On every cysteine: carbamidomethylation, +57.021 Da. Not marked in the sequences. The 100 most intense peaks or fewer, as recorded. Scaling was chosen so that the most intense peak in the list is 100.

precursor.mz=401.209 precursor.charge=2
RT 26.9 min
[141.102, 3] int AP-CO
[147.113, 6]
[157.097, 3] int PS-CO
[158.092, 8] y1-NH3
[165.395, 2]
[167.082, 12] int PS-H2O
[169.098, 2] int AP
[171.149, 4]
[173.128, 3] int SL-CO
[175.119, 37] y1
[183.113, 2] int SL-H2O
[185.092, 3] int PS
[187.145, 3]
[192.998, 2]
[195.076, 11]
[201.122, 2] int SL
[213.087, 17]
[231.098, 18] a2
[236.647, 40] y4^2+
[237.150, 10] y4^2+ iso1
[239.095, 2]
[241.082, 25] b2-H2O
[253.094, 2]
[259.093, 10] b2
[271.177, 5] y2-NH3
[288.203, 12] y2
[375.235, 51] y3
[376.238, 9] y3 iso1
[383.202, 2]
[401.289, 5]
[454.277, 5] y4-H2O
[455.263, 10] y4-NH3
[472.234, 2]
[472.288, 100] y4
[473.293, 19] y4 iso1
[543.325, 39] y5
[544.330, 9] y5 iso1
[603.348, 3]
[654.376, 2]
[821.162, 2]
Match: EEAPSLR [99%]
Mods: none; Chemical formula: C33H56N10O13; Theoretical neutral mass: 800.4028 Da; From protein: Fibrinogen beta chain (FGB, P02675); Protein positions: 54-60; Protein's organism: Homo sapiens; Neutral mass: 800.403 Da; Order not fixed by the main ion series: none

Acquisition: The sample was taken from Homo sapiens. Enzyme used for proteolysis: trypsin. Acquisition details: instrument Q Exactive, fragmentation HCD.